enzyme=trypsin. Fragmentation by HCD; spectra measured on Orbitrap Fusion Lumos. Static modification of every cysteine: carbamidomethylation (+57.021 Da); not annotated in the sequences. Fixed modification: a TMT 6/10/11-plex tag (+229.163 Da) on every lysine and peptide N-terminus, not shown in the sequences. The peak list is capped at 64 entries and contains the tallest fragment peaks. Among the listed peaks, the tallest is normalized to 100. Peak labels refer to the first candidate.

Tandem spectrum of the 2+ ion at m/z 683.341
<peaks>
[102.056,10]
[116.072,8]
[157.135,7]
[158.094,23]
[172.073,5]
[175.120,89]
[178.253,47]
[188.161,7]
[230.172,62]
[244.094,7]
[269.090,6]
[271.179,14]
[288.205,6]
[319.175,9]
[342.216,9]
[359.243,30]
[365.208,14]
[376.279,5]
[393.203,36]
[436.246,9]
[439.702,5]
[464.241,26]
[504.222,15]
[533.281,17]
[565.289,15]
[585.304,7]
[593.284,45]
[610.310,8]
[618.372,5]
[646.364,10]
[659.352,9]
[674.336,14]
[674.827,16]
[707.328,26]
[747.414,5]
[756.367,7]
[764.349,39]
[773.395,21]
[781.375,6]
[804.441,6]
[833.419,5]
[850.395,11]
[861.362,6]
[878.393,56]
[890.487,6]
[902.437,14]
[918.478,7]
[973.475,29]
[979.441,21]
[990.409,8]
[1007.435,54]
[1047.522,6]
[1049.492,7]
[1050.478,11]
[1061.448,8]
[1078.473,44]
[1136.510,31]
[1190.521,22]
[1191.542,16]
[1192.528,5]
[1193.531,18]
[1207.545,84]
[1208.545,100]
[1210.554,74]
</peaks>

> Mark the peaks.
175.120 y(1) +R
288.205 y(2) +L
359.243 y(3) +A
659.352 y(6) +GNE
773.395 y(7) +N
902.437 y(8) +E
973.475 y(9) +A
393.203 b(1) +M[Dioxidation]
464.241 b(2) +A
593.284 b(3) +E
707.328 b(4) +N
764.349 b(5) +G
878.393 b(6) +N
1007.435 b(7) +E
1078.473 b(8) +A
158.094 y(1)-NH3
271.179 y(2)-NH3
342.216 y(3)-NH3
585.304 y(5)-NH3
756.367 y(7)-NH3
861.362 b(6)-NH3
990.409 b(7)-NH3
1061.448 b(8)-NH3
365.208 a(1)
436.246 a(2)
565.289 a(3)
850.395 a(6)
979.441 a(7)
1050.478 a(8)
674.336 p-H2O++
674.827 p-NH3++
172.073 internal-NG
244.094 internal-EN
102.056 Imm-E
230.172 tag ion

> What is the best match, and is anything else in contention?
* M[Dioxidation]AENGNEALR	0.90

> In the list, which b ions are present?
b1, b2, b3, b4, b5, b6, b7 and b8.

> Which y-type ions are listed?
y1, y2, y3, y6, y7, y8 and y9.

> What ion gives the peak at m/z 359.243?
The identity of the m/z 359.243 peak is y(3): the last 3 residues (ALR), charge 1+.